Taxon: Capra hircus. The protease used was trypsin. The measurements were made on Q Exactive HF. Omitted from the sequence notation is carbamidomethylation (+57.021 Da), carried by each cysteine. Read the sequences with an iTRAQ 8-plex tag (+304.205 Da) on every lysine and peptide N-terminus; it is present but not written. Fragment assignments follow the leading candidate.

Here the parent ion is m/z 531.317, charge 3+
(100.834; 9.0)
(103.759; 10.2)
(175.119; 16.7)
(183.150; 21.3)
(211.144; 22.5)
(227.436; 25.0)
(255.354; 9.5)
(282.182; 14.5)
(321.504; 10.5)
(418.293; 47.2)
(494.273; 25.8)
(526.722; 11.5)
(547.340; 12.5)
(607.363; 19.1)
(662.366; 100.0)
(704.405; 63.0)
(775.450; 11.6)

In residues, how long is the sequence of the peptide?
11 residues long.

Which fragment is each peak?
| m/z | ion |
|---|---|
| 175.119 | y1 +R |
| 494.273 | y4 +AFT |
| 607.363 | y5 +L |
| 704.405 | y6 +P |
| 418.293 | b1 +L |
| 547.340 | b2 +E |
| 662.366 | b3 +D |
| 775.450 | b4 +I |
| 183.150 | int(LP-CO) |
| 211.144 | int(LP) |
| 282.182 | int(PLA) |

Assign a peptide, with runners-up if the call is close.
LEDILPLAFTR
Conf.: confident, 99%

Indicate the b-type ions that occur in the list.
b1, b2, b3 and b4.

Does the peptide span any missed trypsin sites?
There are none.

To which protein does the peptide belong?
Heterochromatin protein 1-binding protein 3 (A0A8C2PD91), residues 259 to 269 (shared; other genes: 5).